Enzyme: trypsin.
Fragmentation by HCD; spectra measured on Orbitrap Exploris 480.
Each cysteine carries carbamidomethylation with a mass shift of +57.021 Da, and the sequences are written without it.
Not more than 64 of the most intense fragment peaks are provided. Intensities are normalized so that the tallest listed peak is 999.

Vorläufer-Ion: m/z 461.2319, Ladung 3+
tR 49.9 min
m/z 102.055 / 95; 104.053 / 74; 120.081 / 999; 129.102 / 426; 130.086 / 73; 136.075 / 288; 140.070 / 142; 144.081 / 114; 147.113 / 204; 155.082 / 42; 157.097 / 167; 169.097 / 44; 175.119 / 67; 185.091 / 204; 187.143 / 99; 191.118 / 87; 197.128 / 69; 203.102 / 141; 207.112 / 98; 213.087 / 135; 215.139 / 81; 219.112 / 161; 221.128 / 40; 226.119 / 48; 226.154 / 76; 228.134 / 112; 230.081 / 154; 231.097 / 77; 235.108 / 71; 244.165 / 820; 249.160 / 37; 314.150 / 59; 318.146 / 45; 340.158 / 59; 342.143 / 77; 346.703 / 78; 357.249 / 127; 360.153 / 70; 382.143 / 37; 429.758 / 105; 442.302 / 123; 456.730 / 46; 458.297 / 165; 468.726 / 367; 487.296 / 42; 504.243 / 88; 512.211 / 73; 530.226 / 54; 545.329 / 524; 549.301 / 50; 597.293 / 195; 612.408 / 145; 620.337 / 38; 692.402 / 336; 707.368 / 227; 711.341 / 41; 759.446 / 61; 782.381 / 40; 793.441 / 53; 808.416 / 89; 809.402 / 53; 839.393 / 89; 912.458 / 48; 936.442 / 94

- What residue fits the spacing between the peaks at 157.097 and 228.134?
  The gap comes to 71.037. The residue that fits is alanine (A), residue mass 71.037.

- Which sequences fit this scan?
  GVAFAPGANPMHGR, near certain

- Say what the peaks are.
  m/z 120.081: immonium F
m/z 129.102: a2
m/z 468.726: y9^2
m/z 597.293: y5
m/z 157.097: b2
m/z 228.134: b3
m/z 936.442: y9
m/z 839.393: y8
m/z 504.243: y10^2
m/z 104.053: immonium M
m/z 175.119: y1
m/z 340.158: internal PGAN
m/z 226.119: internal APG
m/z 711.341: y6
m/z 782.381: y7
Likely co-fragmented peptide: ETFSTLPK (2+), giving y1 147.113, b2 231.097, y2 244.165, y3 357.249, y4 458.297, y5 545.329, y6 692.402, y7 793.441